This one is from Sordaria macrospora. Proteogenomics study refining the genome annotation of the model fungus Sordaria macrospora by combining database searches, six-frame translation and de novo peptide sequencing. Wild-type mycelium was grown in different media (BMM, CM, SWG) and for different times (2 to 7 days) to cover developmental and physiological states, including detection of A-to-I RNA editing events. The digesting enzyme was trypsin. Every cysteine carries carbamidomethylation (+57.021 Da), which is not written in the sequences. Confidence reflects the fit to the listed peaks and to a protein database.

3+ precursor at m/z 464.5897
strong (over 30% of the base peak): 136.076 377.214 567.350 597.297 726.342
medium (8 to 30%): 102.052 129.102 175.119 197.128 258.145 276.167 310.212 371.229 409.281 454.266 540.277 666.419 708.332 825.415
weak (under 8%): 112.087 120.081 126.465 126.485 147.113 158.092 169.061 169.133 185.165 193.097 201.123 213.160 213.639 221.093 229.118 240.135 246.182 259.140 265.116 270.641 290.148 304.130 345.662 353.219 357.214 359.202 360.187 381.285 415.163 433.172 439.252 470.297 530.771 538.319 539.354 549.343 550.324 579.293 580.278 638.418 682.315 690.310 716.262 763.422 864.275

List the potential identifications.
KEPVLVEGYTTR, probability 99%

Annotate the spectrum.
{"y5": 597.297, "y6": 726.342, "b5": 567.350, "imm. Y": 136.076, "y3": 377.214, "b4": 454.266, "PVL internal": 310.212, "y6-18": 708.332, "b6": 666.419, "y4": 540.277, "b2": 258.145, "PV internal": 197.128, "y1": 175.119, "y2": 276.167, "y7": 825.415, "PVLV internal": 409.281, "VL-28 internal": 185.165, "PV-28 internal": 169.133, "b5-17": 550.324, "y5-18": 579.293, "GY-28 internal": 193.097, "a5": 539.354, "VE-28 internal": 201.123, "VE internal": 229.118, "b2-18": 240.135, "y2-17": 259.140, "EPVL internal": 439.252, "y3-17": 360.187, "b5-18": 549.343, "VL internal": 213.160, "GY internal": 221.093, "YT internal": 265.116, "y3-18": 359.202, "y4^2": 270.641, "y1-17": 158.092, "PVLVE internal": 538.319, "y5-17": 580.278, "y5-18^2": 290.148, "imm. R-17": 112.087}

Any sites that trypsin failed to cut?
The sequence shows 1: after K1.